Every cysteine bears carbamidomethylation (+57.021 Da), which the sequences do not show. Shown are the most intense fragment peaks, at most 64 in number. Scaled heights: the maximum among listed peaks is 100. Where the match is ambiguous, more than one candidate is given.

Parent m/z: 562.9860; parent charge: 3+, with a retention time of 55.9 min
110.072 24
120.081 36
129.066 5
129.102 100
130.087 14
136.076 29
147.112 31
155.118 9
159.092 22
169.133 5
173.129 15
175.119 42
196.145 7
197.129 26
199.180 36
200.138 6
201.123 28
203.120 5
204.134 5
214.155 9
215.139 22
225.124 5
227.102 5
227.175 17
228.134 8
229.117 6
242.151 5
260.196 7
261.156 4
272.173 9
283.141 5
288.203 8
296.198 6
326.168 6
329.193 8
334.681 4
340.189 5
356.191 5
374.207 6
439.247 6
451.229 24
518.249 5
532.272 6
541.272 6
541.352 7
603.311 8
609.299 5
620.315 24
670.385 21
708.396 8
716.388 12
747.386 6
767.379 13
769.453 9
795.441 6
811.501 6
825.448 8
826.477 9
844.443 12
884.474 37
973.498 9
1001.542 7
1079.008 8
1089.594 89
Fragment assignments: y1+ = 175.119, y2+ = 288.203, y4+ = 532.272, y5+ = 603.311, y6+ = 716.388, y9+ = 1089.594, b2+ = 227.175, a2+ = 199.180, int LAG = 242.151, int PYI = 374.207, imm(Y) = 136.076
Hits:
1. ILAGDKPYILADELR, probability 0.99
Mods: none; Chemical formula: C77H127N19O23; Calculated mass: 1685.9352 Da; Mass error: +0.6 ppm; Matched intensity: 27%; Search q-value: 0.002; From protein: Alpha-actinin, sarcomeric (LOC725782, A0A7M7MQ39); Species: Apis mellifera; Measured neutral mass: 1685.936 Da

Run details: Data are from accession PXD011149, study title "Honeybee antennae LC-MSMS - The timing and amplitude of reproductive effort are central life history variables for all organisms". Sampled organism(s): Apis mellifera. Proteins were digested with trypsin. Measured on Q Exactive.